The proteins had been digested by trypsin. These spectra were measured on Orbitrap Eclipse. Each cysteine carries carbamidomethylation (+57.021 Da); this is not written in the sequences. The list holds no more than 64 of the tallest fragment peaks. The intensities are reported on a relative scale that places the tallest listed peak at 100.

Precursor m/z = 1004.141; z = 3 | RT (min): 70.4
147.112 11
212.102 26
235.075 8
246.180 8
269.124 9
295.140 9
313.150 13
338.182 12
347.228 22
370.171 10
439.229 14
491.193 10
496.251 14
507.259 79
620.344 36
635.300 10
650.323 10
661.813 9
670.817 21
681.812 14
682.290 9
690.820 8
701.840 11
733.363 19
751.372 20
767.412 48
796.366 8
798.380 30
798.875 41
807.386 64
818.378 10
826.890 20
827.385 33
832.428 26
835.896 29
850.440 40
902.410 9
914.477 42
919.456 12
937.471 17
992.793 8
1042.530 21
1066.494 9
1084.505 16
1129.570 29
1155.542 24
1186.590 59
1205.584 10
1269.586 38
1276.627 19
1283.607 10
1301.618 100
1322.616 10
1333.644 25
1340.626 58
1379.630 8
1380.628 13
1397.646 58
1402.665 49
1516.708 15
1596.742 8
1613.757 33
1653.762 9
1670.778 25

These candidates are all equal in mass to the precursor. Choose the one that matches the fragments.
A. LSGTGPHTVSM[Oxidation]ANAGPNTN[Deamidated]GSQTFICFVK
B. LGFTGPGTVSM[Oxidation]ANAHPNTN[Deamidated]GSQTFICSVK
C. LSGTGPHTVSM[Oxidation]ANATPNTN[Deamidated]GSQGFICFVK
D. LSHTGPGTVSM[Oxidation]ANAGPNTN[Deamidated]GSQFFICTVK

D.

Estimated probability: 99%
Interpreted peaks:
147.11,y1 +K
246.18,y2 +V
347.23,y3 +T
507.26,y4 +C
620.34,y5 +I
767.41,y6 +F
914.48,y7 +F
1042.53,y8 +Q
1129.57,y9 +S
1186.59,y10 +G
1301.62,y11 +N[Deamidated]
1402.67,y12 +T
701.84,y12 2+
1516.71,y13 +N
1613.76,y14 +P
807.39,y14 2+
1670.78,y15 +G
835.90,y15 2+
338.18,b3 +LSH
439.23,b4 +T
496.25,b5 +G
650.32,b7 +PG
751.37,b8 +T
850.44,b9 +V
937.47,b10 +S
1084.51,b11 +M[Oxidation]
1155.54,b12 +A
1269.59,b13 +N
635.30,b13 2+
1340.63,b14 +A
670.82,b14 2+
1397.65,b15 +G
1283.61,y11-H2O
1596.74,y14-NH3
798.38,y14-H2O 2+
798.88,y14-NH3 2+
1653.76,y15-NH3
826.89,y15-H2O 2+
827.39,y15-NH3 2+
733.36,b8-H2O
832.43,b9-H2O
919.46,b10-H2O
1066.49,b11-H2O
1205.58,b13-CH4SO
1276.63,b14-CH4SO
1322.62,b14-H2O
661.81,b14-H2O 2+
1333.64,b15-CH4SO
1379.63,b15-H2O
1380.63,b15-NH3
690.82,b15-NH3 2+
796.37,b17-NH3 2+
212.10,internal PN
235.08,internal SM[Oxidation]
269.12,internal GPN
295.14,internal PNT-H2O
313.15,internal PNT
370.17,internal GPNT